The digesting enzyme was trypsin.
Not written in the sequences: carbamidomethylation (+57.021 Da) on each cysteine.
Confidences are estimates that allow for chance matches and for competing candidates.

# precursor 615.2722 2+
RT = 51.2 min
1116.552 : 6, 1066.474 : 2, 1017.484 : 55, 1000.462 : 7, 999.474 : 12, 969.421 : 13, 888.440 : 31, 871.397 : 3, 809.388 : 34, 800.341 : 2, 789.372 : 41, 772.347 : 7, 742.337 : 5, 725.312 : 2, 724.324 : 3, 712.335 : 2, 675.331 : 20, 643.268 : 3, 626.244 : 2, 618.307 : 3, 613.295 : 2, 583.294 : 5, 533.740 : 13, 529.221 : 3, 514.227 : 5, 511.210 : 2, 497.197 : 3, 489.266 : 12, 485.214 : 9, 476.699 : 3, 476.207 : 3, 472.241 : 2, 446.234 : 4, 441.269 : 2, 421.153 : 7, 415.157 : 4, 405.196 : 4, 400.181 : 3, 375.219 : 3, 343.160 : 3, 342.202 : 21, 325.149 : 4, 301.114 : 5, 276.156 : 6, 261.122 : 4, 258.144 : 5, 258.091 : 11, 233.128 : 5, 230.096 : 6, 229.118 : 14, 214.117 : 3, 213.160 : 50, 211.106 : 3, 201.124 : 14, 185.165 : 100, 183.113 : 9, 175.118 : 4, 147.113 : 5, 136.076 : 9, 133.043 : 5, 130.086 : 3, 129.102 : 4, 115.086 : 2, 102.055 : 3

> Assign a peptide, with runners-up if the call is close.
YPCPEHAAER, probability 0.99

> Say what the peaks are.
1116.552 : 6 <?>, 1066.474 : 2 <y9+>, 1017.484 : 55 <?>, 1000.462 : 7 <?>, 999.474 : 12 <?>, 969.421 : 13 <y8+>, 888.440 : 31 <?>, 871.397 : 3 <?>, 809.388 : 34 <y7+>, 800.341 : 2 <?>, 789.372 : 41 <?>, 772.347 : 7 <?>, 742.337 : 5 <?>, 725.312 : 2 <?>, 724.324 : 3 <?>, 712.335 : 2 <y6+>, 675.331 : 20 <?>, 643.268 : 3 <?>, 626.244 : 2 <?>, 618.307 : 3 <?>, 613.295 : 2 <?>, 583.294 : 5 <y5+>, 533.740 : 13 <y9++>, 529.221 : 3 <?>, 514.227 : 5 <?>, 511.210 : 2 <?>, 497.197 : 3 <?>, 489.266 : 12 <?>, 485.214 : 9 <y8++>, 476.699 : 3 <y8-NH3++>, 476.207 : 3 <y8-H2O++>, 472.241 : 2 <?>, 446.234 : 4 <y4+>, 441.269 : 2 <?>, 421.153 : 7 <b3+>, 415.157 : 4 <?>, 405.196 : 4 <y7++>, 400.181 : 3 <?>, 375.219 : 3 <?>, 343.160 : 3 <?>, 342.202 : 21 <?>, 325.149 : 4 <?>, 301.114 : 5 <?>, 276.156 : 6 <?>, 261.122 : 4 <b2+>, 258.144 : 5 <?>, 258.091 : 11 <?>, 233.128 : 5 <a2+>, 230.096 : 6 <?>, 229.118 : 14 <?>, 214.117 : 3 <?>, 213.160 : 50 <?>, 211.106 : 3 <?>, 201.124 : 14 <?>, 185.165 : 100 <?>, 183.113 : 9 <?>, 175.118 : 4 <y1+>, 147.113 : 5 <?>, 136.076 : 9 <imm(Y)>, 133.043 : 5 <imm(C(cam))>, 130.086 : 3 <?>, 129.102 : 4 <?>, 115.086 : 2 <?>, 102.055 : 3 <imm(E)>

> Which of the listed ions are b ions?
b2 and b3.

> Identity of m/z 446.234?
The annotation at m/z 446.234 is y4+, which stands for the last 4 residues (AAER), charge 1+.

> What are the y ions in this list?
y1, y4, y5, y6, y7, y8 and y9.

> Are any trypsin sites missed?
Zero missed sites.